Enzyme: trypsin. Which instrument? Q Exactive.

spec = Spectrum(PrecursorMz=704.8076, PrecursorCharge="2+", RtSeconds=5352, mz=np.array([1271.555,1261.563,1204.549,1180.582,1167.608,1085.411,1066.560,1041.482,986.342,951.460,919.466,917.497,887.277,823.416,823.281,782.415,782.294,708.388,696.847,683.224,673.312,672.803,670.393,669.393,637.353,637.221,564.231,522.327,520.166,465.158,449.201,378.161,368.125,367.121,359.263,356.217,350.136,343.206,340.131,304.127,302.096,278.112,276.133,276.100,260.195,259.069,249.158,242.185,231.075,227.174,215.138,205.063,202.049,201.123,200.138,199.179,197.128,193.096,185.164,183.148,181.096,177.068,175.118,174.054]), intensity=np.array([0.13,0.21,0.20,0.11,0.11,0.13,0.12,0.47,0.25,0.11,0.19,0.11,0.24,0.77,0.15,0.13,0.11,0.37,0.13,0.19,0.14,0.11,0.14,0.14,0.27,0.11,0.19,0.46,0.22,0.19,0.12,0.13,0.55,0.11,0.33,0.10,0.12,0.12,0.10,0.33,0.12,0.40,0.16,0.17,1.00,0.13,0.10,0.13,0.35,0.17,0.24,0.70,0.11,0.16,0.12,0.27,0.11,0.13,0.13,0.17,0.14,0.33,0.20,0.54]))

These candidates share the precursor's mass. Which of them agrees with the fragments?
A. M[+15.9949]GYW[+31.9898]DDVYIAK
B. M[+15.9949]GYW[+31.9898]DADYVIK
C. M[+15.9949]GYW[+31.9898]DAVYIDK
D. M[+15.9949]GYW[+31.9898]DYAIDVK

B, i.e. M[+15.9949]GYW[+31.9898]DADYVIK.

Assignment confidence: very likely, 90%
Assigned peaks:
y2: 260.195
y7: 823.416
b2: 205.063
b3: 368.125
y8: 1041.482
y4: 522.327
y6: 708.388
y3: 359.263
b3-CH4SO: 304.127
a2: 177.068
y5: 637.353
b8-CH4SO: 986.342
b7: 887.277
W[+31.9898]DAD internal: 520.166
y10: 1261.563
y9: 1204.549
DADY internal: 465.158
b7-CH4SO: 823.281
b9-CH4SO: 1085.411
DYV internal: 378.161
y2-H2O: 242.185
ADY internal: 350.136
DAD internal: 302.096
ADYV internal: 449.201
prec-CH4SO 2+: 672.803
b5-CH4SO: 637.221
a3: 340.131